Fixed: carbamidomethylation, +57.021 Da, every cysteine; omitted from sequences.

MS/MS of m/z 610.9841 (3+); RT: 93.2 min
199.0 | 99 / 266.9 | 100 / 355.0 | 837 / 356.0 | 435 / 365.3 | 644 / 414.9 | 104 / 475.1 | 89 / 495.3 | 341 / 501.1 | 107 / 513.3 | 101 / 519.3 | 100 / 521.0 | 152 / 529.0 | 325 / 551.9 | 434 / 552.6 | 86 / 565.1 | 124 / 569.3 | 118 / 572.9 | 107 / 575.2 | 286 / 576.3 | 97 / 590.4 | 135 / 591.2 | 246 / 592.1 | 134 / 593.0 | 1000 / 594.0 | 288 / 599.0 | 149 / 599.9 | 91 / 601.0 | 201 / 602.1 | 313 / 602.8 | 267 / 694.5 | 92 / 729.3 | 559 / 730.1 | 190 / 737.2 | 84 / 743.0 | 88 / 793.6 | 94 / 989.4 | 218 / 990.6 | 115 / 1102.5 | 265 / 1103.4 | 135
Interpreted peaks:
365.3  y7++ or b6++
495.3  y9++ or b8++
501.1  y5-H2O
519.3  y5
551.9  y10++ or b9++
591.2  b10-H2O++
729.3  y7
730.1  y7 M+1
793.6  b14++
989.4  b8 or y9
1102.5  b9 or y10
Leading candidate: EEGLWNLFIPLDSAAR (confidence 90%)
Bond coverage: 3 of 15 | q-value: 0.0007 | Neutral mass: 1829.930 Da

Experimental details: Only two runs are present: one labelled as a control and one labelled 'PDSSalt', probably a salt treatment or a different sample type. The digest was prepared with trypsin. Peptide fragmentation: CID. MS2 resolution: low (0.5 m/z tolerance).